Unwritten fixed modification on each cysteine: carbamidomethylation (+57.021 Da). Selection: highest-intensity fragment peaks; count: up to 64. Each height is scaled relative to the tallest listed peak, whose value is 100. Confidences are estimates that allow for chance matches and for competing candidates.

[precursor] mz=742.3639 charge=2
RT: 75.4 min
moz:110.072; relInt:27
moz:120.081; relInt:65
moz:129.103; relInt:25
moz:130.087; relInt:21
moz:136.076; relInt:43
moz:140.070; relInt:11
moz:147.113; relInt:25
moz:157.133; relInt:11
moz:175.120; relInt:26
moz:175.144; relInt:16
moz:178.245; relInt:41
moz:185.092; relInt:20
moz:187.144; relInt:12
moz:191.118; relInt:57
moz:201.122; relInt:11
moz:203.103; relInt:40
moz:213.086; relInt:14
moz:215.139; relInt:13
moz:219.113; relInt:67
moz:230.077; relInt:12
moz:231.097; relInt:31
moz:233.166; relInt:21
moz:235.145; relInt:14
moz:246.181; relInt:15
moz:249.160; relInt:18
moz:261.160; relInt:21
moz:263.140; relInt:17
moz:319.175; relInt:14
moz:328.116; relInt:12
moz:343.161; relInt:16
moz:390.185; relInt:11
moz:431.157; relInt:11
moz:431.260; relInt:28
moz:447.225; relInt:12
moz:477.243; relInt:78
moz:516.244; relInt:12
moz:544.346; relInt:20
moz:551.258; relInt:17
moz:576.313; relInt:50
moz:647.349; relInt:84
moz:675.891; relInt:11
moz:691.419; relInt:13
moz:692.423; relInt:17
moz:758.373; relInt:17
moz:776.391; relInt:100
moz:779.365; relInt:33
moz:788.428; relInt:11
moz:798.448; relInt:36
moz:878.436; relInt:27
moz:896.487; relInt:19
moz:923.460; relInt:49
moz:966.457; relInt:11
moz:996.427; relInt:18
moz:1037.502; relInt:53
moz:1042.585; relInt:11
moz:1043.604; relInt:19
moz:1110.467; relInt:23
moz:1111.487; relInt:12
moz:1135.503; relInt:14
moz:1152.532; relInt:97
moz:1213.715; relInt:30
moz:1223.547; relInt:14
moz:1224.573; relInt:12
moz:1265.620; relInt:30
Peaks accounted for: 175.120 [y_1 +R] | 319.175 [y_3 +SG] | 477.243 [y_5 +GT] | 576.313 [y_6 +V] | 647.349 [y_7 +A] | 776.391 [y_8 +E] | 923.460 [y_9 +F] | 1037.502 [y_10 +N] | 1152.532 [y_11 +D] | 1265.620 [y_12 +I] | 219.113 [b_2 +FA] | 447.225 [b_4 +ID] | 1135.503 [y_11-NH3] | 191.118 [a_2] | 230.077 [internal-DN] | 343.161 [internal-IDN] | 120.081 [immonium F]
ID: FAIDNFEAVGTSGR
ID confidence: very high, 99%
Chemical formula: C65H98N18O22
Explained intensity: 48%
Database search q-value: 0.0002
Protein match: Copper amine oxidase-like protein (Moth_2343, Q2RG10)
Residues: 387-400
Protein's organism: Moorella thermoacetica
Observed mass: 1482.713 Da
Specificity: one end was not made by the enzyme
Residues the ladder does not order: F1-A2, G10-T11, S12-G13

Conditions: Species: Moorella thermoacetica ATCC 39073. Sample details: strain: ATCC 39073. The digesting enzyme was trypsin. Run on Orbitrap Fusion Lumos, fragmented with HCD.